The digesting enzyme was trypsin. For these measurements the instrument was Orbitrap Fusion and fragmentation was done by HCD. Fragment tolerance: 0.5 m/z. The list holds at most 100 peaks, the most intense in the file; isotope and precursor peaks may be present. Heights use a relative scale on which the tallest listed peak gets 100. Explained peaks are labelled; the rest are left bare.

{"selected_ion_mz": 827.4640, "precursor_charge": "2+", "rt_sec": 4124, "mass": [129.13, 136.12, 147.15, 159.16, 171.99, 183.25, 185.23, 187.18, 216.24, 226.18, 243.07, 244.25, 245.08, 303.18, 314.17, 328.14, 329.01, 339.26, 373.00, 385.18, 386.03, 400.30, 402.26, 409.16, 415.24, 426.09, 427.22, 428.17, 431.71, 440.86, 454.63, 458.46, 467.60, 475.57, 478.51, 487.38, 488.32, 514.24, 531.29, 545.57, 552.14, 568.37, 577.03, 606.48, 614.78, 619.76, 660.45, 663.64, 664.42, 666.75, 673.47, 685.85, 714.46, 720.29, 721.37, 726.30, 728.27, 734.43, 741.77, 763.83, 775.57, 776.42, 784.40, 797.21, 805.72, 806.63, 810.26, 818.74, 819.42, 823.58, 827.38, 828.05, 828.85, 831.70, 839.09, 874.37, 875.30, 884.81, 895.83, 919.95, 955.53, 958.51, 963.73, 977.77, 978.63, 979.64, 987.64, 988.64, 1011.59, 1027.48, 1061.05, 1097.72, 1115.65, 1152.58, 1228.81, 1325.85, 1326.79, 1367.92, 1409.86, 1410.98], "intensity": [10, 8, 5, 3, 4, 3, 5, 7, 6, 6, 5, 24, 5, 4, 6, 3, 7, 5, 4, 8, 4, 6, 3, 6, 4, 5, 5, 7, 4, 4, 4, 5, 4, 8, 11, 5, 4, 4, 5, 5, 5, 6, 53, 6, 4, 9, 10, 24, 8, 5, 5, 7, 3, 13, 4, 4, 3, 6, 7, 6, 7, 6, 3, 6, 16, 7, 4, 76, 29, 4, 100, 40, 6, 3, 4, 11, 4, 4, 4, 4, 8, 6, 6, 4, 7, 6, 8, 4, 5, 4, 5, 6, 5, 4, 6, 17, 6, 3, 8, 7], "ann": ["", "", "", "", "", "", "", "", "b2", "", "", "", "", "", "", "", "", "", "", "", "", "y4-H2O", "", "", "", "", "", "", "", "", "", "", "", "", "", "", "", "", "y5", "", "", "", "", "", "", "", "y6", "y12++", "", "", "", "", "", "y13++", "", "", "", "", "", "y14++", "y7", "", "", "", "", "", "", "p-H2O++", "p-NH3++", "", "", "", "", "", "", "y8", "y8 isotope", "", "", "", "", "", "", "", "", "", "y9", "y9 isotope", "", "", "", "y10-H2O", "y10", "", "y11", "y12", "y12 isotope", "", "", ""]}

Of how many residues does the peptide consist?
15 residues in total.

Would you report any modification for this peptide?
No.

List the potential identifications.
QSLPLKLVDELGGER
Estimated confidence: firm, 99%
Next best: n/a

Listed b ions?
b2.

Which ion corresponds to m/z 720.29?
m/z 720.29 is labelled y13++, which refers to the last 13 residues (LPLKLVDELGGER), charge 2+.

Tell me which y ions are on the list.
y5, y6, y7, y8, y9, y10, y11, y12, y13 and y14.

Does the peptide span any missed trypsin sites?
Missed sites: 1, after K6.